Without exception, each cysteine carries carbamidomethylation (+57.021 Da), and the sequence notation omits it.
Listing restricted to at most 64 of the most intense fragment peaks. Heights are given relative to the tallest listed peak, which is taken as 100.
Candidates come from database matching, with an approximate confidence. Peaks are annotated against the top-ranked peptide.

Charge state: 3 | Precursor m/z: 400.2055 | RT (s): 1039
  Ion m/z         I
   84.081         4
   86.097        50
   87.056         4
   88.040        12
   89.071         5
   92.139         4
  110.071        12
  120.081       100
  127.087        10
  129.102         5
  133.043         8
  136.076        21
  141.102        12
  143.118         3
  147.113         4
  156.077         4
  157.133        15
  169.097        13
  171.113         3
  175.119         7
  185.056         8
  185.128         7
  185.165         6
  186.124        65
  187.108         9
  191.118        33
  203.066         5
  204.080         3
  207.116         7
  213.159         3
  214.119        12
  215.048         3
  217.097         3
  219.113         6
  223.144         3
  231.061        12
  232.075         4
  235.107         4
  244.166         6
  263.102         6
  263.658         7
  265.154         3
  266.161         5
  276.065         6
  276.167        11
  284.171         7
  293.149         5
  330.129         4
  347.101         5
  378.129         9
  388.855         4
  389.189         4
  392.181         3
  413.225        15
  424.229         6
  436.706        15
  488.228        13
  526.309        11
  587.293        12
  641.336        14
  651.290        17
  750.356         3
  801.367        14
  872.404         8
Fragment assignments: 175.119 y1 +R, 276.167 y2 +T, 413.225 y3 +H, 207.116 y3++, 526.309 y4 +I, 263.658 y4++, 641.336 y5 +D, 801.367 y6 +C, 872.404 y7 +A, 436.706 y7++, 214.119 b2 +NV, 392.181 y6-H2O++, 87.056 a1, 186.124 a2, 347.101 ACD internal, 86.097 imm L/I, 88.040 imm D, 110.071 imm H, 133.043 imm C(cam)
Plausible peptides: {"NVLACDIHTR": "99%"}
Modifications: only the fixed ones; Chemical formula: C49H83N17O16S; Mass error: +1.9 ppm; From protein: Coenzyme F420:L-glutamate ligase-like domain-containing protein (Cst_c10080, L7VNG7); Residues: 193-202; Neutral mass: 1197.595 Da; Order not fixed by the main ion series: N1-V2

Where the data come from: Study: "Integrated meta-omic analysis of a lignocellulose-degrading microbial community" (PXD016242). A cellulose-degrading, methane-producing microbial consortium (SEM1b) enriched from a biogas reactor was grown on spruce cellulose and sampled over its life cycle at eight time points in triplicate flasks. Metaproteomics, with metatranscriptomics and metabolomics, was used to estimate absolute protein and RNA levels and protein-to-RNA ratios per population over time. Sample conditions: organism: SEM1b microbial consortium (Ruminiclostridium thermocellum, Coprothermobacter proteolyticus, Methanothermobacter thermautotrophicus and others); material: cells from culture; medium: spruce cellulose medium; time: 23 h. Proteolytic enzyme: trypsin. Data were collected with HCD fragmentation on Q Exactive.